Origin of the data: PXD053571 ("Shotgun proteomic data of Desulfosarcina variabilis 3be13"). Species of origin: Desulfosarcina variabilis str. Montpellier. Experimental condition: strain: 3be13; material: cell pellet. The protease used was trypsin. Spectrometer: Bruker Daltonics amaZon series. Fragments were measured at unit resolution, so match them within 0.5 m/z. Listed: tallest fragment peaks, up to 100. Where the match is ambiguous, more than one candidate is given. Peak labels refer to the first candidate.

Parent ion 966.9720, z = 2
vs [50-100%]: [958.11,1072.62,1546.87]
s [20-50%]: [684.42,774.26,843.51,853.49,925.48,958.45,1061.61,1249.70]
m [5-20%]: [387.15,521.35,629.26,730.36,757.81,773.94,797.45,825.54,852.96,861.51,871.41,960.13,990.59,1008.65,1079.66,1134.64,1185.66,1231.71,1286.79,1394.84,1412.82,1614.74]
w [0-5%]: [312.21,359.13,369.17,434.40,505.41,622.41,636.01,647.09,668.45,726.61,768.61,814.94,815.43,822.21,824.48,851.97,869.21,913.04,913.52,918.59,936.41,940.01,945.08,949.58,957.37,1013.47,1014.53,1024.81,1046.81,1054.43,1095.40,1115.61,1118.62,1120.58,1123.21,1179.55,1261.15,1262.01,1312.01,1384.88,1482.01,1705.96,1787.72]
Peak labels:
- y4, 434.40
- y5, 521.35
- y6, 684.42
- y7, 797.45
- y9, 925.48
- y10, 1072.62
- y11, 1185.66
- y12, 1286.79
- y14, 1546.87
- y14++, 774.26
- y15++, 824.48
- y16++, 852.96
- b4, 387.15
- b8, 861.51
- b9, 1008.65
- b10, 1079.66
- b12, 1249.70
- b13, 1412.82
- b15, 1614.74
- b4-H2O, 369.17
- b6-H2O, 629.26
- b7-H2O, 730.36
- b8-H2O, 843.51
- b9-H2O, 990.59
- b10-H2O, 1061.61
- b11-H2O, 1118.62
- b12-H2O, 1231.71
- b13-H2O, 1394.84
- a13, 1384.88
- precursor-H2O++, 958.11
Candidates:
1) VEGTPYTIFAGIYSDTAK - 99%
Chemical formula: C89H133N19O29
Intensity explained: 71%
Backbone bonds with an ion: 13 of 17
From protein: Single Cache domain-containing protein (DSCO28_51620, A0A5K7ZWP2)